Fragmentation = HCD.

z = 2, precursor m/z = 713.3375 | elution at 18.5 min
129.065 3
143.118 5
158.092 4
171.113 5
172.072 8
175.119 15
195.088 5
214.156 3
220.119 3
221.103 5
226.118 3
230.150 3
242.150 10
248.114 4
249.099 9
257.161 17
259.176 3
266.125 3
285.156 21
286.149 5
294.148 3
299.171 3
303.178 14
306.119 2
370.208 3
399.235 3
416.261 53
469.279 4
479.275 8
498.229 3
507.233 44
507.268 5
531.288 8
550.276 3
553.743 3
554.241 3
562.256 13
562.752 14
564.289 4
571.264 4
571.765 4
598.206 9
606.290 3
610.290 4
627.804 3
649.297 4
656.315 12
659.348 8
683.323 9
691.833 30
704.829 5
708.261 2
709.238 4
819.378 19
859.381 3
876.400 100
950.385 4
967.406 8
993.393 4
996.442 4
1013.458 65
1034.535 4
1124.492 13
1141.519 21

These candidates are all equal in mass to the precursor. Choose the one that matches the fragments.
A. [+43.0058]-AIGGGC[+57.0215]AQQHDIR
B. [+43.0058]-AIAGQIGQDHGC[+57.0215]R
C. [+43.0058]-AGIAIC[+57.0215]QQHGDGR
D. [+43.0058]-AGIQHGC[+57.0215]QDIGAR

(D)

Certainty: 99%
Fragment assignments:
- 175.12: y1
- 303.18: y3
- 416.26: y4
- 531.29: y5
- 659.35: y6
- 819.38: y7
- 876.40: y8
- 1013.46: y9
- 507.23: y9^2
- 1141.52: y10
- 571.26: y10^2
- 627.80: y11^2
- 656.32: y12^2
- 172.07: b2
- 285.16: b3
- 550.28: b5
- 562.26: b10^2
- 158.09: y1-NH3
- 286.15: y3-NH3
- 399.24: y4-NH3
- 859.38: y8-NH3
- 498.23: y9-H2O^2
- 1124.49: y10-NH3
- 562.75: y10-NH3^2
- 993.39: b9-NH3
- 553.74: b10-NH3^2
- 257.16: a3
- 704.83: precursor-NH3^2
- 129.07: int(GA)
- 143.12: int(GI-CO)
- 171.11: int(GI)
- 195.09: int(HG)
- 214.16: int(IQ-CO)
- 242.15: int(IQ)
- 266.13: int(QH)
- 299.17: int(GIQ)
- 554.24: b10-NH3^2+i
- 571.77: y10^2+i